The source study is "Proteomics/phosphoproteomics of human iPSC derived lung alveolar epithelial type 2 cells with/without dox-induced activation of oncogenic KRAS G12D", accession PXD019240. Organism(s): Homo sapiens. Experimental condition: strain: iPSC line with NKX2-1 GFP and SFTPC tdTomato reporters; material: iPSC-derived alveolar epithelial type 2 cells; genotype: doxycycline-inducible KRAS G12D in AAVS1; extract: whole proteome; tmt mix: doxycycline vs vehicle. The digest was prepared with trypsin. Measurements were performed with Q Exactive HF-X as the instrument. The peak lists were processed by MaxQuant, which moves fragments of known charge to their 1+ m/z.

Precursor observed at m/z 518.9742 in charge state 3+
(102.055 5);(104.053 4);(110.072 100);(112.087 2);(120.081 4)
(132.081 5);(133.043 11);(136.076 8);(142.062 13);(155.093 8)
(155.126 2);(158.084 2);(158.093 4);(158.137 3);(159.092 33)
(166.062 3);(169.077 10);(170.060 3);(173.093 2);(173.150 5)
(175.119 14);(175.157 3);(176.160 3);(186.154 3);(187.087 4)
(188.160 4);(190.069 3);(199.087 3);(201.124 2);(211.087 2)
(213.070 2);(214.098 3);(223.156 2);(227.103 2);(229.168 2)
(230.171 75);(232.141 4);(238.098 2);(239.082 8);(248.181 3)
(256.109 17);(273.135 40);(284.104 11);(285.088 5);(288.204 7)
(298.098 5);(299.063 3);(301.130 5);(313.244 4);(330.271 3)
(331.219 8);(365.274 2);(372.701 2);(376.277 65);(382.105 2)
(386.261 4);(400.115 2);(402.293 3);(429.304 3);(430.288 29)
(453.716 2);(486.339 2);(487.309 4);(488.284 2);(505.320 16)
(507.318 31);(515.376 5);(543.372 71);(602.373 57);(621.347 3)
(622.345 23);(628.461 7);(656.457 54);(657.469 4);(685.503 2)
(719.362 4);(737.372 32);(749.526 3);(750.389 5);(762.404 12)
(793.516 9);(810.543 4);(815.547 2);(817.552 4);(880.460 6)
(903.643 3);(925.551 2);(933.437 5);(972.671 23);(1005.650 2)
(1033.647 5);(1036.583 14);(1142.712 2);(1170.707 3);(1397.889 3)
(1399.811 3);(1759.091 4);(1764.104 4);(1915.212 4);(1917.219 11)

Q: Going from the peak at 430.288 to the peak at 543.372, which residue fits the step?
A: For a gap of 113.084, the match is leucine or isoleucine (L/I), with residue mass 113.084.

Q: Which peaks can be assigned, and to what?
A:
376.277: y1 +K[+229.1629]
505.320: y2 +E
602.373: y3 +P
762.404: y4 +C[+57.0215]
331.219: b1 +[+229.1629]-T
430.288: b2 +V
543.372: b3 +L
656.457: b4 +I
793.516: b5 +H
487.309: y2-H2O
372.701: y4-H2O++
402.293: a2
515.376: a3
628.461: a4
227.103: internal-PE
298.098: internal-HC[+57.0215]
102.055: imm E
110.072: imm H
133.043: imm C(cam)
230.171: cleaved tag

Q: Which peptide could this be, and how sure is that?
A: [+229.1629]-TVLIHC[+57.0215]PEK[+229.1629]
Estimated probability: 99%